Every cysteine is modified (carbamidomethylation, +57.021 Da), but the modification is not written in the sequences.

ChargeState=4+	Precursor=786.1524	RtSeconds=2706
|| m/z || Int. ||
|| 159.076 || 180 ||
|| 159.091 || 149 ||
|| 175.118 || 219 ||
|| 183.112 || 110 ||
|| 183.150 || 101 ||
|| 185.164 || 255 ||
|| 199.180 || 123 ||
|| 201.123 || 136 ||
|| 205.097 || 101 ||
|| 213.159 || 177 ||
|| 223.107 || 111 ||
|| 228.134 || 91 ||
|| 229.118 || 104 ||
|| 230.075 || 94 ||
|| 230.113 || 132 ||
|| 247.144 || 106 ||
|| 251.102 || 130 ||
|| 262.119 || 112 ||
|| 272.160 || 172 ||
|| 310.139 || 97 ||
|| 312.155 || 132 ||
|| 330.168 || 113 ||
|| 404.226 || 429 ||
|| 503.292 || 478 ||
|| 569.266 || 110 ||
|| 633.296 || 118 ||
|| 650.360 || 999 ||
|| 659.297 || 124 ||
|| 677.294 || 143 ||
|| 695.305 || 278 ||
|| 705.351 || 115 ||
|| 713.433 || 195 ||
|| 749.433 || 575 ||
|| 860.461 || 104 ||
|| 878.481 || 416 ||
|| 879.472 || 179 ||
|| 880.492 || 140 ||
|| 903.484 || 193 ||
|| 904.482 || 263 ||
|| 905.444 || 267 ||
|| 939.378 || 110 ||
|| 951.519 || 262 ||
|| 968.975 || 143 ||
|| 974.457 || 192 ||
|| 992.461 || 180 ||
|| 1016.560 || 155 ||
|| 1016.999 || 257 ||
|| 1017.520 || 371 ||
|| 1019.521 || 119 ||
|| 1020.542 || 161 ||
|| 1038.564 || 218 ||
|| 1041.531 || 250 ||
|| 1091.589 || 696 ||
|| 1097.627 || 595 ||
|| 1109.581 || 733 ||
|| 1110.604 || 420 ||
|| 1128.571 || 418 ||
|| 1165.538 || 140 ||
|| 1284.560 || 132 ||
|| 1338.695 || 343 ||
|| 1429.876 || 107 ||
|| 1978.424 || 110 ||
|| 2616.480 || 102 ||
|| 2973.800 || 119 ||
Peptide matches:
  SAIVTLTHGASAPPDGPSGSPLSYEVFVTQR | 0.99
PTMs: none | Elemental formula: C139H217N37O46 | Precursor error: +0.8 ppm | Backbone bonds with an ion: 15 of 30 | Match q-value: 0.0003 | Precursor neutral mass: 3140.580 Da
Peak labels: y(5) at 650.360, b(12) at 1109.581, b(12)-H2O at 1091.589, y(6) at 749.433, y(4) at 503.292, y(3) at 404.226, y(9) at 1128.571, y(7) at 878.481, y(11) at 1338.695, b(10) at 951.519, y(19)++ at 1016.999, int(IV-CO) at 185.164, y(8) at 1041.531, y(1) at 175.118, b(11) at 1038.564, b(2) at 159.076, int(IV) at 213.159, b(3) at 272.160, b(11)-H2O at 1020.542, b(9) at 880.492, int(VT) at 201.123, int(TQ) at 230.113, int(SY) at 251.102, int(SY-CO) at 223.107, int(VT-H2O) at 183.112, int(VF) at 247.144, int(EV) at 229.118, y(7)-H2O at 860.461, int(PPD) at 310.139

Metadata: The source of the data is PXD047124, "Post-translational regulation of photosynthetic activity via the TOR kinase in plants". Sampled organism(s): Nicotiana benthamiana. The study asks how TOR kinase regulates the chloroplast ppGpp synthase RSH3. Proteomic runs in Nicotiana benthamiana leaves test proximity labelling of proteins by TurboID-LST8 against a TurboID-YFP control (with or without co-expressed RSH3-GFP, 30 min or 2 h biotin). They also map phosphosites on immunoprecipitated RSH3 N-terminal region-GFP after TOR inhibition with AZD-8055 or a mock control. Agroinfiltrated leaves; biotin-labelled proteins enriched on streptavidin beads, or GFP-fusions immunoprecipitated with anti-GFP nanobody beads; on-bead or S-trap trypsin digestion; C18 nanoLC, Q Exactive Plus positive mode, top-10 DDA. Experimental condition: material: leaf; treatment: biotin labelling; time: 30 min; extract: streptavidin enrichment of biotinylated proteins. The digesting enzyme was trypsin. MS2 fragmentation method: HCD.